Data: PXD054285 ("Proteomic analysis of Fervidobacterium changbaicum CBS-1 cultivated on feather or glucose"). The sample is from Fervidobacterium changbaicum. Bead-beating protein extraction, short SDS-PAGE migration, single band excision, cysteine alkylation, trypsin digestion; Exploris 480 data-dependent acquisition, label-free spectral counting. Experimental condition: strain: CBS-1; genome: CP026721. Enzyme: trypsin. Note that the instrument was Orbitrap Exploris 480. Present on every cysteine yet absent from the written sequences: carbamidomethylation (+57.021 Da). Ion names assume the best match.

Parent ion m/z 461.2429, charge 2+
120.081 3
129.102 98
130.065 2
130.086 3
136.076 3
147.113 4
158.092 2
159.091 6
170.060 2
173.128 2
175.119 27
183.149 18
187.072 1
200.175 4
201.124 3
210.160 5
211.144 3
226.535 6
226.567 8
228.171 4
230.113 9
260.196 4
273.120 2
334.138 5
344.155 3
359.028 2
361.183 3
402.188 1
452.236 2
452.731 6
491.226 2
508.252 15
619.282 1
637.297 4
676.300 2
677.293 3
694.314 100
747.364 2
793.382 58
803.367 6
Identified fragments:
ion	m/z
y1	175.12
y3	361.18
y4	508.25
y5	637.30
y6	694.31
y7	793.38
b2	228.17
b7	747.36
y1-NH3	158.09
y2-NH3	273.12
y3-NH3	344.16
y4-NH3	491.23
y5-H2O	619.28
y6-H2O	676.30
y6-NH3	677.29
b2-H2O	210.16
b2-NH3	211.14
a2	200.18
precursor-H2O 2+	452.24
precursor-NH3 2+	452.73
int. GE	187.07
int. GEF	334.14
F immonium	120.08
Peptide: KVGEFADR [99%]
Elemental formula: C40H64N12O13
Theoretical neutral mass: 920.4716 Da
Error: -0.4 ppm
Cleavages seen: 6 of 7
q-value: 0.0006
From protein: Aspartate carbamoyltransferase (pyrB, A0ABX5QUT0)
Location: 126-133
Species: Fervidobacterium changbaicum
Measured neutral mass: 920.471 Da
Order not fixed by the main ion series: A6-D7